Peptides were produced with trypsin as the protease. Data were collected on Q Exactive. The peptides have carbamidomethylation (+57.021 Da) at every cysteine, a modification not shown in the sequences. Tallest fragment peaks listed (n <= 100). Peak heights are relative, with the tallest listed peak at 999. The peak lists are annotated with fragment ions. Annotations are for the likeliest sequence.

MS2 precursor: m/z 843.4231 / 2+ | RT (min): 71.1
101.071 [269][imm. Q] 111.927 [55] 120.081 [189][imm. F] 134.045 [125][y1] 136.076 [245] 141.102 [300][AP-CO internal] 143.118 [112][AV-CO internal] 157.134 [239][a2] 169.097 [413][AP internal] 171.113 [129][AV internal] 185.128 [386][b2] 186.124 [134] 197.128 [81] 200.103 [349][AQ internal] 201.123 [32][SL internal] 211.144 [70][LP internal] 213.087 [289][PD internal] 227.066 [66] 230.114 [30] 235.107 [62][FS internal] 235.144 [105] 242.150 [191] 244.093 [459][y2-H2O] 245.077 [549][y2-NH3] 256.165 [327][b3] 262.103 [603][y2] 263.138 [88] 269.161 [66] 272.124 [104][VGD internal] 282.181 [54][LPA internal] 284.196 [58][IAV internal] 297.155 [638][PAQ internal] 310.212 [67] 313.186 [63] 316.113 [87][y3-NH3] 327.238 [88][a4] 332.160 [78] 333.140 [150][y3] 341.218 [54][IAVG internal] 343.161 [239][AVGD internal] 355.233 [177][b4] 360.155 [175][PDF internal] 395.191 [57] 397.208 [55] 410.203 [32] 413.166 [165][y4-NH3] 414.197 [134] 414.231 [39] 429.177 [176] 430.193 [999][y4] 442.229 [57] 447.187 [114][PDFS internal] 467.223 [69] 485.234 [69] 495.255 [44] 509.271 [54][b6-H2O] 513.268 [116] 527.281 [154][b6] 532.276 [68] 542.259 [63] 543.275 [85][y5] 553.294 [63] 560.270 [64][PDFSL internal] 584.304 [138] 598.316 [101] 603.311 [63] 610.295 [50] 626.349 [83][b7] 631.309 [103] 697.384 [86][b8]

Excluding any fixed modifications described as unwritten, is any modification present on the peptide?
Negative.

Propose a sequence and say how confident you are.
{"AIAVGDVAPDFSLPAQD": 0.99}

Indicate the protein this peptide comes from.
thioredoxin-dependent peroxiredoxin (Synpcc7942_1942, Q31LU7), residues 2 to 18.